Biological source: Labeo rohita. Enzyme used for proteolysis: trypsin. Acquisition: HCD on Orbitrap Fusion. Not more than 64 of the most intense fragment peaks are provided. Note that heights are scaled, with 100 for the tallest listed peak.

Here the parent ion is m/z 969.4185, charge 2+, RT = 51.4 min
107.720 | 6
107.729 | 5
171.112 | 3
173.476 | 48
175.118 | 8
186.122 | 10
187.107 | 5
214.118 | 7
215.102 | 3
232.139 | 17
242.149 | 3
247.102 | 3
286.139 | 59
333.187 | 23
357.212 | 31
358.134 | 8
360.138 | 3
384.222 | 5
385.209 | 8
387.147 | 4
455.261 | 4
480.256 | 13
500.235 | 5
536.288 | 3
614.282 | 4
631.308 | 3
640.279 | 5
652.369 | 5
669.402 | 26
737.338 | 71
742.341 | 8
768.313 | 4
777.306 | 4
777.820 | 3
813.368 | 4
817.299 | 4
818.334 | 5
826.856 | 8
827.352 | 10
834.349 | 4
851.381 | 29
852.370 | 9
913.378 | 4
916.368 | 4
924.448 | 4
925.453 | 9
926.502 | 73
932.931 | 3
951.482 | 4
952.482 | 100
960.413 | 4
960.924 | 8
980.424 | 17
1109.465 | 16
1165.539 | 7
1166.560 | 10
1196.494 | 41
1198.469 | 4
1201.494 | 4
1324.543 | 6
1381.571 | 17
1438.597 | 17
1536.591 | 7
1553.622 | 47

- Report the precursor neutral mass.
  1936.822 Da, where the mass equals 2 times (m/z − 1.00728).

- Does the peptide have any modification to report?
  Yes. To report: deamidation on N5 and carbamidomethylation on C14.

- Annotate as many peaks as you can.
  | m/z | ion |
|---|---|
| 175.118 | y1+ +R |
| 232.139 | y2+ +G |
| 333.187 | y3+ +T |
| 480.256 | y4+ +F |
| 640.279 | y5+ +C(cam) |
| 737.338 | y6+ +P |
| 851.381 | y7+ +N |
| 980.424 | y8+ +E |
| 1109.465 | y9+ +E |
| 1196.494 | y10+ +S |
| 1324.543 | y11+ +Q |
| 1381.571 | y12+ +G |
| 1438.597 | y13+ +G |
| 1553.622 | y14+ +N(deam) |
| 777.306 | y14++ |
| 826.856 | y15++ +V |
| 171.112 | b2+ +IG |
| 286.139 | b3+ +D |
| 385.209 | b4+ +V |
| 500.235 | b5+ +N(deam) |
| 614.282 | b7+ +GG |
| 742.341 | b8+ +Q |
| 1201.494 | b12+ |
| 834.349 | y7-NH3+ |
| 1536.591 | y14-NH3+ |
| 768.313 | y14-H2O++ |
| 818.334 | y15-NH3++ |
| 357.212 | a4+ |
| 960.413 | prec-H2O++ |
| 187.107 | internal-DV-CO |
| 215.102 | internal-DV |
| 358.134 | internal-N(deam)GGQ |
| 387.147 | internal-GDVN(deam) |
| 827.352 | y15++ M+1 |

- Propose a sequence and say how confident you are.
  IGDVN(deam)GGQSEENPC(cam)FTGR
P(correct): 0.99
Runners-up: none

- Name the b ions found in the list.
  b2, b3, b4, b5, b7, b8 and b12.

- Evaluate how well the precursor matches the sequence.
  A theoretical m/z of 969.4183 puts the error at +0.2 ppm.

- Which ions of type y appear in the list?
  y1, y2, y3, y4, y5, y6, y7, y8, y9, y10, y11, y12, y13, y14 and y15.

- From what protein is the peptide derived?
  Nidogen-1 (ROHU_031438, A0A498LVN4), residues 613 to 630.